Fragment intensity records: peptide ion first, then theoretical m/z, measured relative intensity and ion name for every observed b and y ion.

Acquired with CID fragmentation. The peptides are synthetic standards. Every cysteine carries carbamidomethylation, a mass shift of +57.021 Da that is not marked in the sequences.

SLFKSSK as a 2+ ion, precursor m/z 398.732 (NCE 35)
• 596.34:100 (y5)
• 201.12:20 (b2)
• 355.22:19 (y6(2+))
• 298.67:15 (y5(2+))
• 449.27:13 (y4)
• 321.18:11 (y3)
• 147.11:5 (y1)
• 650.35:3 (b6)
• 225.14:3 (y4(2+))
• 348.19:2 (b3)
• 234.14:1 (y2)
• 476.29:1 (b4)
• 563.32:1 (b5)
• 709.42:1 (y6)
• 282.16:1 (b5(2+))

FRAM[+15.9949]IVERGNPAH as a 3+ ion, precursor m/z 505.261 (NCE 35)
• 679.85:100 (b12(2+))
• 595.81:26 (b10(2+))
• 156.08:14 (y1)
• 496.77:7 (y9(2+))
• 644.33:4 (b11(2+))
• 635.33:2 (b5)
• 605.80:2 (y11(2+))
• 324.17:2 (y3)
• 495.23:1 (y5)
• 326.17:1 (y6(2+))
• 304.18:1 (b2)
• 863.44:1 (b7)
• 538.79:1 (b9(2+))
• 780.37:1 (y7)
• 432.23:1 (b7(2+))
• 522.25:1 (b4)
• 510.28:1 (b8(2+))
• 734.40:1 (b6)
• 440.23:1 (y8(2+))
• 227.11:1 (y2)
• 438.21:1 (y4)
• 318.17:1 (b5(2+))
• 651.33:1 (y6)
• 367.70:1 (b6(2+))
• 375.21:1 (b3)
• 261.63:1 (b4(2+))
• 570.28:1 (y10(2+))
• 390.69:1 (y7(2+))
• 992.53:1 (y9)
• 879.44:1 (y8)
• 1076.57:1 (b9)
• 1019.55:1 (b8)
• 162.59:1 (y3(2+))
• 188.11:1 (b3(2+))
• 248.12:1 (y5(2+))

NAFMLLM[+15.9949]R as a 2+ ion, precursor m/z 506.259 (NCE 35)
• 826.43:100 (y6)
• 679.36:90 (y5)
• 333.16:53 (b3)
• 548.32:43 (y4)
• 435.24:35 (y3)
• 413.72:19 (y6(2+))
• 464.20:18 (b4)
• 186.09:18 (b2)
• 577.28:17 (b5)
• 322.15:15 (y2)
• 690.36:10 (b6)
• 449.24:8 (y7(2+))
• 837.40:7 (b7)
• 175.12:3 (y1)
• 897.47:1 (y7)
• 340.19:1 (y5(2+))

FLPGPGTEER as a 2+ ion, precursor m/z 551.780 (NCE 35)
• 421.70:100 (y8(2+))
• 842.40:12 (y8)
• 261.16:3 (b2)
• 534.25:3 (y4)
• 688.33:1 (y6)
• 344.67:1 (y6(2+))
• 745.35:1 (y7)
• 415.23:1 (b4)
• 478.25:1 (y9(2+))
• 373.18:1 (y7(2+))
• 955.48:1 (y9)
• 175.12:1 (y1)
• 304.16:1 (y2)
• 358.21:1 (b3)
• 928.44:1 (b9)
• 591.27:1 (y5)
• 433.20:1 (y3)
• 670.36:1 (b7)
• 569.31:1 (b6)
• 799.40:1 (b8)
• 512.29:1 (b5)
• 296.14:1 (y5(2+))